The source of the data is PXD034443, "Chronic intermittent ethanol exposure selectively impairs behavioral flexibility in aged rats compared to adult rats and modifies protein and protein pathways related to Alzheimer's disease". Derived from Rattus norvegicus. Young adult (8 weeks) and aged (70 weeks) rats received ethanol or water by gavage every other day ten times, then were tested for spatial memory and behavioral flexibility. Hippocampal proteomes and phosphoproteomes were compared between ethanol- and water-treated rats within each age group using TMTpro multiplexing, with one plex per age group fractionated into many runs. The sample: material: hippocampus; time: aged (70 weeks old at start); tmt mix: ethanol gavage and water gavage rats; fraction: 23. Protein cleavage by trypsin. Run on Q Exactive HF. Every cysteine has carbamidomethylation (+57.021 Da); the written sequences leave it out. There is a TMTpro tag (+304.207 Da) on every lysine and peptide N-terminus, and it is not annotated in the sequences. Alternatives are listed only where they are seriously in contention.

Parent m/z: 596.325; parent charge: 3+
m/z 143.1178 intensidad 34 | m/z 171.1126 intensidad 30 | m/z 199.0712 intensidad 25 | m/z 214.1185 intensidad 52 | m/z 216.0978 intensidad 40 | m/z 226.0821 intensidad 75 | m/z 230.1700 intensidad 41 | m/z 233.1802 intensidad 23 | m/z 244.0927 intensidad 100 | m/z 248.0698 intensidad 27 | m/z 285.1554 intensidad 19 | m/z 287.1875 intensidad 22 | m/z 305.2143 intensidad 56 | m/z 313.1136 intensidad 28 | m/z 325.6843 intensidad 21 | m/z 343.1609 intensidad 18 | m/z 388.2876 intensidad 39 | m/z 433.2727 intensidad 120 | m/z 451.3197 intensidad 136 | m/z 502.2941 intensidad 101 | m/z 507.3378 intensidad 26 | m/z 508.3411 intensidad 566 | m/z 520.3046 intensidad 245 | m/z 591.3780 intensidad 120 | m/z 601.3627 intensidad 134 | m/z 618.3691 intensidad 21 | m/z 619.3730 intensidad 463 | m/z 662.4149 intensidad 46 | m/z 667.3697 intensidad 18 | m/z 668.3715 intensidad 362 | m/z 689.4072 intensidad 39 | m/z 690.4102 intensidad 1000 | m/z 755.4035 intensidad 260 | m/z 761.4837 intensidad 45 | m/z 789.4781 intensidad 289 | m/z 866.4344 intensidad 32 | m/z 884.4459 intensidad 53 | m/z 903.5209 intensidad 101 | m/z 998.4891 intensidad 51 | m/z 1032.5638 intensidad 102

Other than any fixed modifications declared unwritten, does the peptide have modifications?
No, nothing to report.

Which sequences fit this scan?
QSVAVNESCGK, probability 99%

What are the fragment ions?
690.4102 b4, 508.3411 y2, 619.3730 b3, 668.3715 y3, 789.4781 b5, 755.4035 y4, 520.3046 b2, 451.3197 y1, 601.3627 b3-H2O, 591.3780 a3, 433.2727 b1, 1032.5638 b7, 502.2941 b2-H2O, 903.5209 b6, 244.0927 internal NE, 226.0821 internal NE-H2O, 305.2143 whole tag, 884.4459 y5, 214.1185 internal VN, 998.4891 y6, 662.4149 a4, 761.4837 a5, 216.0978 internal NE-CO, 143.1178 internal VA-CO, 866.4344 y5-H2O, 171.1126 internal VA, 248.0698 internal SC, 285.1554 internal AVN, 343.1609 internal VNE